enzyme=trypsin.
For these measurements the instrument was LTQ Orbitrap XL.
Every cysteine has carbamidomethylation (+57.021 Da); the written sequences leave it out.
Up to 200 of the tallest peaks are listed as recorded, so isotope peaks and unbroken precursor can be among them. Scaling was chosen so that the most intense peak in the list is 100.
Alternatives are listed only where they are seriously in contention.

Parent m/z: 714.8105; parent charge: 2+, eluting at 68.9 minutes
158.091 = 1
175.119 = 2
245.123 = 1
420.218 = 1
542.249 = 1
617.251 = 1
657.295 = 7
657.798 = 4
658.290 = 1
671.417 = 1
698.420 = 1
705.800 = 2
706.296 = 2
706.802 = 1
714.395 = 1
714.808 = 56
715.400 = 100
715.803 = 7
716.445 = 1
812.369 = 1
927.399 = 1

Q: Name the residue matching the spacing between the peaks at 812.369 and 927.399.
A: The observed gap, 115.030, agrees with the residue mass of aspartate (D), 115.027.

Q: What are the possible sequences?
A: DTERDNFMSASR, high, 98%

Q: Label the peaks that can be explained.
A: 175.12 (y1 +R) | 420.22 (y4 +SAS) | 812.37 (y7 +NFM) | 927.40 (y8 +D) | 542.25 (y9^2+ +R) | 657.30 (y11^2+ +TE) | 617.25 (b5) | 158.09 (y1-17) | 245.12 (y2-17) | 705.80 (prec-18^2+) | 706.30 (prec-17^2+) | 714.81 (prec^2+) | 657.80 (y11^2+ iso1) | 706.80 (prec-17^2+ iso1)

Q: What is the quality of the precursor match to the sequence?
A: By calculation the m/z is 714.8122, which means an error of -2.4 ppm.

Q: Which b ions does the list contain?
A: b5.

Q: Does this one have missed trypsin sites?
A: 1 missed: after R4.